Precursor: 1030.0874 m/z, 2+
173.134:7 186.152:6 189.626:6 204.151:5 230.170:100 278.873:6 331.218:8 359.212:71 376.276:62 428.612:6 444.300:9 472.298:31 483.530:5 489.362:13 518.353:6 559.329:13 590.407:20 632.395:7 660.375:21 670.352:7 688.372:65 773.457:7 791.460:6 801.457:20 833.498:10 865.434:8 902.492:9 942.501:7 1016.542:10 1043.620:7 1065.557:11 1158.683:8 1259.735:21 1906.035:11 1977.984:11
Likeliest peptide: [TMT6plex]-EISEITGGPINETLK[TMT6plex] - 0.99
Chemical formula: C85[13C]8H157N19[15N]2O30 | Matched intensity: 75% | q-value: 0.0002 | Taxon: Homo sapiens | Stretches of unproven order: T6-G8, P9-I10, N11-E12
Fragment ions: 230.17 -> cleaved tag, 331.22 -> a1, 359.21 -> b1, 376.28 -> y1, 444.30 -> a2, 472.30 -> b2, 489.36 -> y2, 559.33 -> b3, 590.41 -> y3, 660.38 -> a4, 688.37 -> b4, 773.46 -> a5, 801.46 -> b5, 833.50 -> y5, 1016.54 -> b8, 1043.62 -> y7

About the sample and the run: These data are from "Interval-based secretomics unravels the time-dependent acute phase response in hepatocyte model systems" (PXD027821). The biological material was derived from Homo sapiens. Sample conditions: material: secretome (cell culture supernatant). The protease here was trypsin. MS/MS acquired on Q Exactive.